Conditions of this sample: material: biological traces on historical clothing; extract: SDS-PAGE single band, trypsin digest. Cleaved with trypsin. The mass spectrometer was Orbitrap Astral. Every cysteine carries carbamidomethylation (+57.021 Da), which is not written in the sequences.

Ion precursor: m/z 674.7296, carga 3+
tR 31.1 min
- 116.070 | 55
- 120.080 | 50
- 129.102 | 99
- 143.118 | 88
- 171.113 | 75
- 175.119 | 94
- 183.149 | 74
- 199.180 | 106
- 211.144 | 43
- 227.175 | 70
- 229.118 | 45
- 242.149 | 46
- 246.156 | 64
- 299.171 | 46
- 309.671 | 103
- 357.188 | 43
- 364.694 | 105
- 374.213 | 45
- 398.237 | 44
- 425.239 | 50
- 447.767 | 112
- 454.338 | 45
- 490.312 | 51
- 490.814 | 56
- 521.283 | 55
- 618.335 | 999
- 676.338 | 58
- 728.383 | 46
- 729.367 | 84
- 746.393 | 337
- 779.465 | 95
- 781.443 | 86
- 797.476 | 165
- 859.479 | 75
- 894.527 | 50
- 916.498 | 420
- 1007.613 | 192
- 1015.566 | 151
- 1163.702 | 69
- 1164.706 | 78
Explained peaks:
| m/z | ion |
|---|---|
| 175.119 | y1 +R |
| 246.156 | y2 +A |
| 374.213 | y3 +Q |
| 521.283 | y4 +F |
| 618.335 | y5 +P |
| 309.671 | y5++ |
| 746.393 | y6 +Q |
| 859.479 | y7 +L |
| 916.498 | y8 +G |
| 1015.566 | y9 +V |
| 227.175 | b2 +II |
| 454.338 | b4 +KV |
| 797.476 | b7 +EVD |
| 894.527 | b8 +P |
| 447.767 | b8++ |
| 1007.613 | b9 +L |
| 1163.702 | b11 +VG |
| 357.188 | y3-NH3 |
| 729.367 | y6-NH3 |
| 779.465 | b7-H2O |
| 199.180 | a2 |
| 143.118 | int GL-CO |
| 171.113 | int GL |
| 183.149 | int PL-CO |
| 211.144 | int PL |
| 229.118 | int VE |
| 242.149 | int LQ |
| 299.171 | int GLQ |
| 398.237 | int VGLQ |
| 425.239 | int VDPL |
| 120.080 | immonium F |
| 1164.706 | b11 M+1 |
What it could be:
  IIKVEVDPLVGLQPFQAR [99%]
Modifications: none; Elemental formula: C94H156N24O25; Theoretical neutral mass: 2021.1673 Da; Error: -0.2 ppm; Bonds covered: 13 of 17; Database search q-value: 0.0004; Measured neutral mass: 2021.167 Da